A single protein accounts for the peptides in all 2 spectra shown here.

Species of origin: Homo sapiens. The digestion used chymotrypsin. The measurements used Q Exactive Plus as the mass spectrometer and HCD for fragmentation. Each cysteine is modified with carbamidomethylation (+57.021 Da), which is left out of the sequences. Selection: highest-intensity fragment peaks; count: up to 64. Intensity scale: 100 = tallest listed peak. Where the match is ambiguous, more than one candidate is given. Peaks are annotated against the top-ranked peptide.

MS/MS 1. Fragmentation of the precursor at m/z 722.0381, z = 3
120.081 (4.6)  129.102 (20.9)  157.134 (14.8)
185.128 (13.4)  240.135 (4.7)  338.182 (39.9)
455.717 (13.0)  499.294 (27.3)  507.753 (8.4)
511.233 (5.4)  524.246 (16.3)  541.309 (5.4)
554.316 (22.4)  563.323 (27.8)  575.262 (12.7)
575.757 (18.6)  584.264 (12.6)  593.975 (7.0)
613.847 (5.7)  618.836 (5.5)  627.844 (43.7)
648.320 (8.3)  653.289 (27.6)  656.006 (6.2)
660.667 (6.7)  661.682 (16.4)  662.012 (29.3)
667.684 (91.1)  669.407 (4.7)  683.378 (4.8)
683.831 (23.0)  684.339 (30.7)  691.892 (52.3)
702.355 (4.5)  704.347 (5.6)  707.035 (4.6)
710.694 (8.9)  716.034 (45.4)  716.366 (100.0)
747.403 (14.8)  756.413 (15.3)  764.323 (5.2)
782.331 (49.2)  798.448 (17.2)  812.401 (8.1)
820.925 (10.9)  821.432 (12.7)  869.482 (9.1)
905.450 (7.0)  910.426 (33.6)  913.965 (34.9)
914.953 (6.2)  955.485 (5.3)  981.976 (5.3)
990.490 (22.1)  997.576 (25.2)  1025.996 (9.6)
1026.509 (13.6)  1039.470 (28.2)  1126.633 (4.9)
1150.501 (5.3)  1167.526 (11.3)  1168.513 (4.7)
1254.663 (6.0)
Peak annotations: 157.134: a2, 185.128: b2, 338.182: y2, 455.717: y7^2+, 499.294: b9^2+, 511.233: y8-18^2+, 524.246: y4, 541.309: b5, 554.316: b10-18^2+, 563.323: b10^2+, 575.262: y9-18^2+, 575.757: y9-17^2+, 584.264: y9^2+, 618.836: b11-18^2+, 627.844: b11^2+, 648.320: y10^2+, 653.289: y5, 660.667: y16^3+, 669.407: b6, 683.378: b12-17^2+, 683.831: y11^2+, 684.339: y17^3+, 691.892: b12^2+, 716.034: p-18^3+, 716.366: p-17^3+, 747.403: b13-18^2+, 756.413: b13^2+, 764.323: y6-18, 782.331: y6, 798.448: b7, 812.401: y13^2+, 820.925: b14^2+, 821.432: b14^2+ M+1, 869.482: b8, 905.450: b16-17^2+, 910.426: y7, 913.965: b16^2+, 981.976: y16-17^2+, 990.490: y16^2+, 997.576: b9, 1039.470: y8, 1150.501: y9-17, 1167.526: y9
Plausible peptides:
1) IAAERKEAKQEKEEADRY [0.99]

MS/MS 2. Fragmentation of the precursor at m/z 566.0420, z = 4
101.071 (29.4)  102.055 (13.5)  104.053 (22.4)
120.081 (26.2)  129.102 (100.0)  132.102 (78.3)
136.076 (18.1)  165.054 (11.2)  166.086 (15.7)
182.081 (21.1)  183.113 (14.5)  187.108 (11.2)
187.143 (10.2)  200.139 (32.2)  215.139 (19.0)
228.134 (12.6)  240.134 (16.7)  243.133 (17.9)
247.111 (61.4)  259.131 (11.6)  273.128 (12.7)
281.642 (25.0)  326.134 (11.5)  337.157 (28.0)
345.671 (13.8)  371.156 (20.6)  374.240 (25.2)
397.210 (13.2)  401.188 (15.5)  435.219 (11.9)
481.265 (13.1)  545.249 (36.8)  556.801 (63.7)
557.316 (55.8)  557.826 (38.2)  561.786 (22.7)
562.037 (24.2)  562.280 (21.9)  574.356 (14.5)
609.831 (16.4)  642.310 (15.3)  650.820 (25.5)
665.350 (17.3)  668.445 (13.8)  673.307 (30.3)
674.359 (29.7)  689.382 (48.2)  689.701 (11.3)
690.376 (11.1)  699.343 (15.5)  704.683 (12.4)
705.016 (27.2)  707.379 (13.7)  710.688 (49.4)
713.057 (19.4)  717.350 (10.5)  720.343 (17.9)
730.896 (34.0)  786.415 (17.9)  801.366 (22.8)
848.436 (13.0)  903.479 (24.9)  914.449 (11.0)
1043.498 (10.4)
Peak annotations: 101.071: Q immonium, 102.055: E immonium, 104.053: M immonium, 132.102: y1, 243.133: y2-18, 273.128: b4^2+, 337.157: b5^2+, 401.188: b6^2+, 481.265: y8^2+, 545.249: b4, 561.786: p-17^4+, 562.037: p-17^4+ M+1, 609.831: y10^2+, 642.310: b10-17^2+, 650.820: b10^2+, 665.350: y11-18^2+, 673.307: b5, 674.359: y11^2+, 710.688: b17^3+, 720.343: y6, 730.896: y12^2+, 786.415: y13-17^2+, 801.366: b6, 848.436: y7, 914.449: b7, 1043.498: b8
Plausible peptides:
1) MREQQQIEKEIKEKDSEL [0.99]

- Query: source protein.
  Structural maintenance of chromosomes protein 1A (SMC1A, Q14683).

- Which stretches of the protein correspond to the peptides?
  IAAERKEAKQEKEEADRY (192-209), MREQQQIEKEIKEKDSEL (274-291).

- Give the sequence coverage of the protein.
  Sequence coverage: 36/1233 residues, 3%.